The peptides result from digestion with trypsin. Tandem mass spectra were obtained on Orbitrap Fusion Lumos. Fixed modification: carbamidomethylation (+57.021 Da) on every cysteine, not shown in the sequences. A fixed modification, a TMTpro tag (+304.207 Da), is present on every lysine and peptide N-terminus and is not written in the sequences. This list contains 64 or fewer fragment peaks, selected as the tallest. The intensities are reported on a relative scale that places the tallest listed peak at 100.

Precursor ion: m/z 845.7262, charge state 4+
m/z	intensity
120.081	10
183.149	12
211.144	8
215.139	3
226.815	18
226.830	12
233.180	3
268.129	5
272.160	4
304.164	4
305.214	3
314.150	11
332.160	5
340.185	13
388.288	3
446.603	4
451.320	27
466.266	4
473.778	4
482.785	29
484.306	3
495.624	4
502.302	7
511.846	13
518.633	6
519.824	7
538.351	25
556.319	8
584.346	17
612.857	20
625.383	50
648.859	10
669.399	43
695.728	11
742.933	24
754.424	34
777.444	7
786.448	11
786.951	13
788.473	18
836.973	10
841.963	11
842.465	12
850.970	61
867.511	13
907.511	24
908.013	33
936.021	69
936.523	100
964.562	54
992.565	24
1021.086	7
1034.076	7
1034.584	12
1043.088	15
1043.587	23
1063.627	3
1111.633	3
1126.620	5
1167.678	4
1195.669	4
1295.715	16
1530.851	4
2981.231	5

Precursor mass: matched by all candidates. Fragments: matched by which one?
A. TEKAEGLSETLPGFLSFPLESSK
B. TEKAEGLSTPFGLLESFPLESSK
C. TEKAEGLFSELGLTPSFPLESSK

C; TEKAEGLFSELGLTPSFPLESSK. Compare the matched b and y ions: 16 for A, 16 for B and 23 for C.

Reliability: 99%
Ion assignments:
y(1)	451.320
y(2)	538.351
y(3)	625.383
y(4)	754.424
y(5)	867.511
y(6)	964.562
y(6)^2	482.785
y(7)	1111.633
y(7)^2	556.319
y(9)	1295.715
b(3)^2	484.306
b(4)^2	519.824
b(5)	1167.678
b(5)^2	584.346
b(6)^2	612.857
b(7)^2	669.399
b(8)^2	742.933
b(9)^2	786.448
b(10)^2	850.970
b(11)^2	907.511
b(12)^2	936.021
b(13)^2	992.565
b(14)^2	1043.088
y(6)-18^2	473.778
b(9)-18^2	777.444
b(10)-18^2	841.963
b(10)-17^2	842.465
b(14)-18^2	1034.076
b(14)-17^2	1034.584
b(16)-17^2	1126.620
int(PL-28)	183.149
int(PL)	211.144
int(LT)	215.139
int(GLT)	272.160
int(PSF-18)	314.150
int(PSF)	332.160
int(PLE)	340.185
Imm-F	120.081
cleaved tag	305.214
b(9)^2 M+1	786.951
b(11)^2 M+1	908.013
b(12)^2 M+1	936.523
b(14)^2 M+1	1043.587